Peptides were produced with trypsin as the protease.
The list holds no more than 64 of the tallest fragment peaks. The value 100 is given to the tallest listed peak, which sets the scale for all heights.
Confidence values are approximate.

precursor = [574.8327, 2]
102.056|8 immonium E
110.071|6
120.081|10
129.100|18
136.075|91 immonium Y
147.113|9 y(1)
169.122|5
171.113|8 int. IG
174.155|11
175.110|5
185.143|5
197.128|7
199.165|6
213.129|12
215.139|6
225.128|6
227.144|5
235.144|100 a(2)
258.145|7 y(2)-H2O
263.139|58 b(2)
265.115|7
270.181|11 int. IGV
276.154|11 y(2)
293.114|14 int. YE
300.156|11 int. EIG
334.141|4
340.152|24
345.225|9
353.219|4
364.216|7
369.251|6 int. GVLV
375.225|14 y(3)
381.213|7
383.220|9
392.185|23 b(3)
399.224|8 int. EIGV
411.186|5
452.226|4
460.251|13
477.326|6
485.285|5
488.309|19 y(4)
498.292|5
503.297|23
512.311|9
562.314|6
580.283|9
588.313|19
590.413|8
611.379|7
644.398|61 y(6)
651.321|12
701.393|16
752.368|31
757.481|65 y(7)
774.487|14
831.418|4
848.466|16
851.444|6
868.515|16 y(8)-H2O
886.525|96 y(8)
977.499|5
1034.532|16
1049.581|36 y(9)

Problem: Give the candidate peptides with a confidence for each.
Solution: VYEIGVLVEK
Est. probability: 0.99

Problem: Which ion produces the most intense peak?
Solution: That peak, m/z 235.144, is a(2): the first 2 residues (VY), charge 1+, minus CO.

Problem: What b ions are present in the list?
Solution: b2 and b3.